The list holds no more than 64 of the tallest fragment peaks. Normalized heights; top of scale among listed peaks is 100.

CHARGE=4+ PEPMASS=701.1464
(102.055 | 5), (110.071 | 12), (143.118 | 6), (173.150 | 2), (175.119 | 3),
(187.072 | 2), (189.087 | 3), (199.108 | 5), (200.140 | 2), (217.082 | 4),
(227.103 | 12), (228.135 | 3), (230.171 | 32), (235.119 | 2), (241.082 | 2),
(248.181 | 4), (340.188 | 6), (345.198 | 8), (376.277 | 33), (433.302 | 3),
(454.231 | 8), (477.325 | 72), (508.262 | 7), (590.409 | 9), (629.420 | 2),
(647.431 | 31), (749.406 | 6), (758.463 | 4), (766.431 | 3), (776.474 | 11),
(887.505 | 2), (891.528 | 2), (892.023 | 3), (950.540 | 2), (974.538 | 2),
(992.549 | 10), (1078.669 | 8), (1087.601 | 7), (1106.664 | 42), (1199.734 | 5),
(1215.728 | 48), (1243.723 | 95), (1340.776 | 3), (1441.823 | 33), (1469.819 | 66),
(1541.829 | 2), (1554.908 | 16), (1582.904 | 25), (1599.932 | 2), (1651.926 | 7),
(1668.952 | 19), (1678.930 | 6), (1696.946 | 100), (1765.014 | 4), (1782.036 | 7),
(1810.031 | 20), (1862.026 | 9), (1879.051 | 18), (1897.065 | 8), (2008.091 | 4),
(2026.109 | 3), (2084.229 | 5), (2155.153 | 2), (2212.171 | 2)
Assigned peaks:
* 376.277 = y1
* 477.325 = y2
* 590.409 = y3
* 647.431 = y4
* 776.474 = y5
* 992.549 = y7
* 345.198 = b1
* 508.262 = b2
* 749.406 = b4
* 1106.664 = b5
* 1243.723 = b6
* 1340.776 = b7
* 1469.819 = b8
* 1582.904 = b9
* 1696.946 = b10
* 1810.031 = b11
* 1897.065 = b12
* 2026.109 = b13
* 2155.153 = b14
* 2212.171 = b15
* 629.420 = y4-H2O
* 758.463 = y5-H2O
* 887.505 = y6-H2O
* 974.538 = y7-H2O
* 1541.829 = y12-NH3
* 1678.930 = b10-H2O
* 1879.051 = b12-H2O
* 2008.091 = b13-H2O
* 1078.669 = a5
* 1215.728 = a6
* 1441.823 = a8
* 1554.908 = a9
* 1668.952 = a10
* 1782.036 = a11
* 187.072 = int EG
* 189.087 = int SE-CO
* 199.108 = int PE-CO
* 200.140 = int LN-CO
* 217.082 = int SE
* 227.103 = int PE
* 228.135 = int LN
* 235.119 = int HP
* 340.188 = int PEL
* 454.231 = int PELN
* 102.055 = E immonium
* 110.071 = H immonium
* 230.171 = intact tag
Likeliest peptide: [TMT6plex]-DYIQK[TMT6plex]HPELNISEEGITK[TMT6plex]
Match confidence: 0.99
Mass error: -0.5 ppm
Bonds covered: 16 of 17
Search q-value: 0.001
Protein's organism: Homo sapiens
Order not shown by the fragments: I3-Q4

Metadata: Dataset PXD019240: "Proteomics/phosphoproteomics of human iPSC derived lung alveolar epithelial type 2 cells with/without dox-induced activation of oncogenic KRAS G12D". Sampled organism(s): Homo sapiens. Sample conditions: strain: iPSC line with NKX2-1 GFP and SFTPC tdTomato reporters; material: iPSC-derived alveolar epithelial type 2 cells; genotype: doxycycline-inducible KRAS G12D in AAVS1; extract: whole proteome; tmt mix: doxycycline vs vehicle. Cleavage enzyme: trypsin. Spectra from Q Exactive HF-X. Fragment m/z values are singly charged equivalents where a charge could be assigned, and as recorded otherwise.